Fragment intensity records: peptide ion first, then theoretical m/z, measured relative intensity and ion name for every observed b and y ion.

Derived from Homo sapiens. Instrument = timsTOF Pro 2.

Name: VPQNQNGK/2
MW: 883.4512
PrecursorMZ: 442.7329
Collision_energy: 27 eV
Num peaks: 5
318.177 96 y3
560.279 87 y5
681.331 61 b6
688.337 100 y6
785.390 74 y7

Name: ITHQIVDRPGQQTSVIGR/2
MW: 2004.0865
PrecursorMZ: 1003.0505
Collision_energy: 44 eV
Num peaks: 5
480.257 100 b4
531.325 83 y5
692.409 78 b6
1042.564 42 y10
1198.665 40 y11

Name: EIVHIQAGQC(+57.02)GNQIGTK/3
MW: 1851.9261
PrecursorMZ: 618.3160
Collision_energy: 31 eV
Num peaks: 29
305.182 34 y3
342.202 30 b3
418.266 7 y4
424.735 38 b8 2+
439.213 41 y8 2+
479.261 17 b4
488.764 36 b9 2+
503.243 41 y9 2+
546.325 37 y5
567.272 11 y11 2+
568.779 38 b10 2+
592.345 34 b5
654.312 26 b12 2+
660.367 25 y6
717.389 100 y7
718.341 21 b13 2+
720.404 32 b6
756.373 21 y14 2+
774.883 23 b14 2+
791.441 31 b7
848.462 45 b8
862.449 34 y16 2+
877.420 69 y8
976.521 12 b9
1005.478 23 y9
1062.500 12 y10
1133.537 23 y11
1136.552 10 b10
1193.573 13 b11

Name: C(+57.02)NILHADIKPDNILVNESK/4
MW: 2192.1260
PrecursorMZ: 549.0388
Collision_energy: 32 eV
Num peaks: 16
275.081 53 b2
363.187 53 y3
388.165 49 b3
477.230 37 y4
564.798 56 y10 2+
576.299 59 y5
639.319 75 b11 2+
689.383 100 y6
696.340 66 b12 2+
778.420 37 y14 2+
802.467 57 y7
824.372 47 b7
846.949 64 y15 2+
937.456 77 b8
1256.684 36 y11
1277.631 28 b11

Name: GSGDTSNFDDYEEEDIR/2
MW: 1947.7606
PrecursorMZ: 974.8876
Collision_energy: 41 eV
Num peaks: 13
288.203 93 y2
418.157 72 b5
505.189 52 b6
532.273 65 y4
619.232 79 b7
766.300 99 b8
790.358 100 y6
881.327 41 b9
953.421 70 y7
996.354 61 b10
1068.448 61 y8
1183.475 33 y9
1444.586 35 y11

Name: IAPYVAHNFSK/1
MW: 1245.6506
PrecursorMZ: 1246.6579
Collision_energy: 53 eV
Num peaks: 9
495.256 47 y4
632.315 59 y5
703.352 51 y6
752.409 100 b7
802.421 6 y7
866.452 21 b8
1013.520 36 b9
1062.537 37 y9
1100.552 48 b10

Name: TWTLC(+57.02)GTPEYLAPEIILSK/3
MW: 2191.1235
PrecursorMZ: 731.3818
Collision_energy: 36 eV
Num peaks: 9
347.229 100 y3
389.182 51 b3
573.397 23 y5
702.440 68 y6
799.492 42 y7
820.366 51 b7
870.529 47 y8
983.614 75 y9
1046.461 40 b9